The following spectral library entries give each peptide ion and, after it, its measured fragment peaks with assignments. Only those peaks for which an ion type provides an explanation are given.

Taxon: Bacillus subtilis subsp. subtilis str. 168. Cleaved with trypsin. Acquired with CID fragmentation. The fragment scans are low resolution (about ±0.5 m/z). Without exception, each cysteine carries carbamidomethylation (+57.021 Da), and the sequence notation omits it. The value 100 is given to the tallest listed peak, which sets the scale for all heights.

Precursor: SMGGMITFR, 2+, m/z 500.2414
191.0 10 a2+
219.0 13 b2+
276.1 4 b3+
322.2 3 y2+
423.2 19 y3+
446.1 5 b5-H2O+
464.1 9 b5+
491.1 32 parent-H2O++
536.3 24 y4+
577.3 8 b6+
667.4 7 y5+
724.4 8 y6+
781.4 100 y7+
Certainty: high, 99%

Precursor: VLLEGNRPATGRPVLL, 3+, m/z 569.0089
185.1 4 a2+
213.1 6 b2+
455.4 3 b4+
498.5 13 y14+++
536.2 3 y15+++
626.1 22 y12++
690.7 29 y13++
747.2 100 y14++
787.7 6 b15++
803.7 4 y15++
Certainty: high, 99%